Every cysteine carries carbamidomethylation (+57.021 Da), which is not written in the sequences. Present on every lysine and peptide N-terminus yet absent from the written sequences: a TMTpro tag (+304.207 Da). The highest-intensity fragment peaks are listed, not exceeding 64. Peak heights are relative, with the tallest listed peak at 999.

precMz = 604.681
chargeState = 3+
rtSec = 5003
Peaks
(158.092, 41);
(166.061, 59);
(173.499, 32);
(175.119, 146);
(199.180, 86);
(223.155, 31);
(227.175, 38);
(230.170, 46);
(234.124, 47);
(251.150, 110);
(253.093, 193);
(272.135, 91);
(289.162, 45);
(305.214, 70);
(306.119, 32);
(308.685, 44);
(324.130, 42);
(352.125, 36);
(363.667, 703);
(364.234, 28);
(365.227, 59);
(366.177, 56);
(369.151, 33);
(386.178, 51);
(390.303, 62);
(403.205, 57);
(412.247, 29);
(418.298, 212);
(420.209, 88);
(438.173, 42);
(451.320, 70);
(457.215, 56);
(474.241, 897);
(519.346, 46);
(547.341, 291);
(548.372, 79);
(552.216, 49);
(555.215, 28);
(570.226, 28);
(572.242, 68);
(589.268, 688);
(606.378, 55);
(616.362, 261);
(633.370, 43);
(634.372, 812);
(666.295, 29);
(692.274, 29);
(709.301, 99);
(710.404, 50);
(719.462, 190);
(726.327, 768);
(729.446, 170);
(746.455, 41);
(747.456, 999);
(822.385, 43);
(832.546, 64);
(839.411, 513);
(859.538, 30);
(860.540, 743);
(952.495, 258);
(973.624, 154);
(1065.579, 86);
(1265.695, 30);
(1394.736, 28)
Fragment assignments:
175.119 → y(1)
289.162 → y(2)
403.205 → y(3)
474.241 → y(4)
589.268 → y(5)
726.327 → y(6)
363.667 → y(6)(2+)
839.411 → y(7)
420.209 → y(7)(2+)
952.495 → y(8)
1065.579 → y(9)
1265.695 → y(11)
1394.736 → y(12)
418.298 → b(1)
547.341 → b(2)
634.372 → b(3)
747.456 → b(4)
860.540 → b(5)
973.624 → b(6)
158.092 → y(1)-17
272.135 → y(2)-17
386.178 → y(3)-17
457.215 → y(4)-17
572.242 → y(5)-17
709.301 → y(6)-17
822.385 → y(7)-17
616.362 → b(3)-18
729.446 → b(4)-18
390.303 → a(1)
519.346 → a(2)
606.378 → a(3)
719.462 → a(4)
832.546 → a(5)
199.180 → LL-28 internal
223.155 → IH-28 internal
227.175 → LL internal
251.150 → IH internal
253.093 → HD internal
324.130 → HDA internal
364.234 → IIH internal
366.177 → IHD internal
438.173 → HDAN internal
305.214 → tag ion
Candidates:
1. LESLLIIHDANNR, probability 99%
Monoisotopic mass: 1811.0226 Da | Bond coverage: 12 of 12 | Organism: Rattus norvegicus | Neutral mass: 1811.021 Da

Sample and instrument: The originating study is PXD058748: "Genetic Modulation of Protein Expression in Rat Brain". Derived from Rattus norvegicus. Experimental condition: material: whole brain. The proteins had been digested by trypsin. Acquired on Orbitrap Fusion with HCD.